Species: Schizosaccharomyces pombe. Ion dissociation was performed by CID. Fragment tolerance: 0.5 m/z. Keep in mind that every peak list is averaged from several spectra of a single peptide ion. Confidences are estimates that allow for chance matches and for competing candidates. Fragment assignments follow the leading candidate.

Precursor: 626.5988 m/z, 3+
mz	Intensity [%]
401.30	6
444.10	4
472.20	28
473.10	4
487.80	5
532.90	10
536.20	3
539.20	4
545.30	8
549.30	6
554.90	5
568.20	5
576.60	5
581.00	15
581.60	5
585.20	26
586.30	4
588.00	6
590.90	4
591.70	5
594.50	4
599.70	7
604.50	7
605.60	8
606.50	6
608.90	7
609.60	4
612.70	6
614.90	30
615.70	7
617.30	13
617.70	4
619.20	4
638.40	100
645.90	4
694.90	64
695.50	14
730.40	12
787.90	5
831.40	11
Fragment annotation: [(472.20, "b5-H2O+"), (473.10, "b5-H2O+ iso1"), (545.30, "y9++"), (581.00, "y10++"), (585.20, "b6-H2O+"), (586.30, "b6-H2O+ iso1"), (619.20, "y5+"), (638.40, "y11++"), (694.90, "y12++"), (730.40, "y13++"), (787.90, "y14++"), (831.40, "y15++")]
Assignment: ESSDAIDADHAM[+15.9949]IDESR
Est. probability: 0.99
Also possible: none close
Modified residues: oxidation on M12
Chemical formula: C73H116N22O34S
Matched intensity: 59%
Protein: Target of rapamycin complex 1 subunit toc1 (toc1, Q9HDW0)
Residues: 207-223
Protein's organism: Schizosaccharomyces pombe